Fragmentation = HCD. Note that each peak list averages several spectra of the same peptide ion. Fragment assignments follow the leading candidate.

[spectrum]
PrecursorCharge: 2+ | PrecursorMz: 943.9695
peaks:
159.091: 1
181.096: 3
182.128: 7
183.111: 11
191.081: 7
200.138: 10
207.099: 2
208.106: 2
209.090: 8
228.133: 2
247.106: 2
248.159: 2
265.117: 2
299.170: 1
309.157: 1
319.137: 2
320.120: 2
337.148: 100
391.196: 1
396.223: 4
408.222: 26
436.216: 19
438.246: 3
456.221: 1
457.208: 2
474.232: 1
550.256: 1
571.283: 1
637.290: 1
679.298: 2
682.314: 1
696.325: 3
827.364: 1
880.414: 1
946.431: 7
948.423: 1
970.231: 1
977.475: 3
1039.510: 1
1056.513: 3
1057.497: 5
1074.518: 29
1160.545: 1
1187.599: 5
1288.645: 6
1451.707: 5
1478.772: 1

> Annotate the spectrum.
181.10 (a2), 191.08 (b2-H2O), 200.14 (internal QV-CO), 209.09 (b2), 228.13 (internal QV), 247.11 (internal YT-H2O), 248.16 (y2), 265.12 (internal YT), 309.16 (a3), 319.14 (b3-H2O), 320.12 (b3-NH3), 337.15 (b3), 391.20 (internal QVY), 408.22 (a4), 436.22 (b4), 438.25 (internal PPSR), 637.29 (y5), 682.31 (b6-H2O), 696.33 (internal PPSREE), 880.41 (y7), 977.48 (y8), 1056.51 (y9-H2O), 1057.50 (y9-NH3), 1074.52 (y9), 1187.60 (y10), 1288.65 (y11), 1451.71 (y12)

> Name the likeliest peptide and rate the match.
E[Glu->pyro-Glu]PQVYTLPPSREEMTK (99%)

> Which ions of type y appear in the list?
y2, y5, y7, y8, y9, y10, y11 and y12.

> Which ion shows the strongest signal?
m/z 337.148: b3, the first 3 residues (EPQ), charge 1+.